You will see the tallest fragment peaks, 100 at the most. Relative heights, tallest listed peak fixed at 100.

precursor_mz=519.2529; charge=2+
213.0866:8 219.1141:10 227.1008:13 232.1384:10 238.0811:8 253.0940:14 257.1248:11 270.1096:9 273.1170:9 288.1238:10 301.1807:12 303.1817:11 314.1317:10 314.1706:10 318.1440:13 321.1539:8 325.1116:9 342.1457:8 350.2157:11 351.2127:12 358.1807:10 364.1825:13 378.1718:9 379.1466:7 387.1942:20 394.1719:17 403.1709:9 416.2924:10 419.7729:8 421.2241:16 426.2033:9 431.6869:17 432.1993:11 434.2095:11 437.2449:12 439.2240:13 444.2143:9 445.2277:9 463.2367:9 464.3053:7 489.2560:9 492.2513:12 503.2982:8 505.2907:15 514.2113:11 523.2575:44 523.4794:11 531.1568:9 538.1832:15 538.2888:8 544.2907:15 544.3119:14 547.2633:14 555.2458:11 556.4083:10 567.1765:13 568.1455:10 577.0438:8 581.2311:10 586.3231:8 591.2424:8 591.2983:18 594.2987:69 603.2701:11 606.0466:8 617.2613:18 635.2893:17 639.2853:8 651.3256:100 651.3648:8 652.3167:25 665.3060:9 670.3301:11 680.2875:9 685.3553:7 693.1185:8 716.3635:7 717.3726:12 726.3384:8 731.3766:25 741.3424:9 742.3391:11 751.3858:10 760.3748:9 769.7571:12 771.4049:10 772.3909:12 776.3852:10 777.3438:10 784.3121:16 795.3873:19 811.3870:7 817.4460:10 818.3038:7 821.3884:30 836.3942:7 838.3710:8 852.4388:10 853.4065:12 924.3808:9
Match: GETVGAGYAGR (99%)
Mods: none | Explained intensity: 22% | Backbone bonds with an ion: 6 of 10 | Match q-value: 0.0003 | Neutral mass: 1036.491 Da
Fragment annotation:
651.3256: y7
594.2987: y6
523.2575: y5
387.1942: b4
303.1817: y3
288.1238: b3
232.1384: y2
426.2033: b5-H2O
444.2143: b5
270.1096: b3-H2O

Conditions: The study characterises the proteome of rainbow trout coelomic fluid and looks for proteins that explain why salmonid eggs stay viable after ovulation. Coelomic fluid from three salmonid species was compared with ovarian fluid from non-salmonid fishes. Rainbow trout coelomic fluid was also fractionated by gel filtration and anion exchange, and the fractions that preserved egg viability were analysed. Proteolysis was carried out with trypsin. Data acquired on timsTOF Pro.